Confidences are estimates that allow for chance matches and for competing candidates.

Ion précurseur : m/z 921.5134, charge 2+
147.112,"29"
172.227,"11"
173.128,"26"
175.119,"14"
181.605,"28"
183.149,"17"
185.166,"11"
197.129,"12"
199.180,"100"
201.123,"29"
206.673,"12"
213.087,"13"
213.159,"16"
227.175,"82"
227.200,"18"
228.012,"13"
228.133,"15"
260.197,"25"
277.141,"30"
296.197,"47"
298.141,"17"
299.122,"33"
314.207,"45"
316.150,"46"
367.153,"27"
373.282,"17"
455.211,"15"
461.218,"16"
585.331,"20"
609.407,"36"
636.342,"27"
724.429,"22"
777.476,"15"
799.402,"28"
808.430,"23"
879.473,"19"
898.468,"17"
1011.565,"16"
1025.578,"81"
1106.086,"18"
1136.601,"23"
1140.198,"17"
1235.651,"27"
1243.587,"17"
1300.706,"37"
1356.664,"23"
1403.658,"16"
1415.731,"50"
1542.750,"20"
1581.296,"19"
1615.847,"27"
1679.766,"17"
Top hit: LLSLDFQGMLDHVILK, probability 99%
Mods: none
Monoisotopic mass: 1841.0121 Da
Share of listed intensity explained: 57%
Cleavages seen: 10 of 15
Organism: Drosophila melanogaster
Measured neutral mass: 1841.012 Da
Residues the ladder does not order: F6-Q7, G8-L10, H12-V13
Assignments: y1 = 147.112, internal-LS-CO = 173.128, internal-VI-CO = 185.166, a2 = 199.180, internal-LS = 201.123, internal-VI = 213.159, b2 = 227.175, y2 = 260.197, b3-H2O = 296.197, internal-SLD-H2O = 298.141, b3 = 314.207, internal-SLD = 316.150, y3 = 373.282, y5 = 609.407, y6 = 724.429, y14 2+ = 808.430, y9 = 1025.578, y10-NH3 = 1136.601, y11 = 1300.706, y12 = 1415.731, y14 = 1615.847

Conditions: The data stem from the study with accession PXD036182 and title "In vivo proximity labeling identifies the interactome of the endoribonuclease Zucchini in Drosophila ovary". The sample was obtained from Drosophila melanogaster. Experimental condition: material: ovary; extract: streptavidin-enriched biotinylated peptides. The protein sample was treated with trypsin for digestion. Setup: Orbitrap Eclipse, HCD.